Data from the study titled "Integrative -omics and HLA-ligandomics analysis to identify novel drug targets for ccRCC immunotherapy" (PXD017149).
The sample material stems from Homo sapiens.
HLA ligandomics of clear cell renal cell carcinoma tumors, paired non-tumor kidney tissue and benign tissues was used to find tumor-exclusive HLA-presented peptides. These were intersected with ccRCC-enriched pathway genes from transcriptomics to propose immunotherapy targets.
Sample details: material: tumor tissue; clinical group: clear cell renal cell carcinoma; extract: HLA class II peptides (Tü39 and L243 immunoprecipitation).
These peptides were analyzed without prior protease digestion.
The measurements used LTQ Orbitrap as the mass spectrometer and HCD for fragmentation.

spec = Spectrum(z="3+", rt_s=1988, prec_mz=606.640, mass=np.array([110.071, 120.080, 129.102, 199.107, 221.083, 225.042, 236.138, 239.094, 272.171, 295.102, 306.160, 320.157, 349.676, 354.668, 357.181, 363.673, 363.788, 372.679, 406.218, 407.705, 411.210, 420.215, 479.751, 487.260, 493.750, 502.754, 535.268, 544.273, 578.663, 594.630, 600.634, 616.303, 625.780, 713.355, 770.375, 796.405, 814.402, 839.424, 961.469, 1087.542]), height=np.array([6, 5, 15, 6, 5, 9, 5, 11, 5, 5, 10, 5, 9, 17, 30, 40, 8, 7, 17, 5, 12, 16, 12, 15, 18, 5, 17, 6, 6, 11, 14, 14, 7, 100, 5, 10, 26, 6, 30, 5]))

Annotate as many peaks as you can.
  272.171 y2
  487.260 y4
  616.303 y5
  713.355 y6
  357.181 y6^2
  814.402 y7
  407.705 y7^2
  961.469 y8
  796.405 y13^2
  372.679 b6^2
  502.754 b8^2
  320.157 b5-H2O^2
  363.673 b6-H2O^2
  839.424 b7-H2O
  420.215 b7-H2O^2
  493.750 b8-H2O^2
  1087.542 b9-H2O
  544.273 b9-H2O^2
  199.107 a2
  600.634 prec-H2O^3
  110.071 imm. H
  120.080 imm. F

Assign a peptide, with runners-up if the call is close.
EPHRHSIFTPETNPR
Probability correct: 0.99

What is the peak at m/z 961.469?
m/z 961.469 corresponds to y8, i.e. the last 8 residues (FTPETNPR), charge 1+.

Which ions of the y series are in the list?
y2, y4, y5, y6, y7, y8 and y13.

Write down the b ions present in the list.
b6 and b8.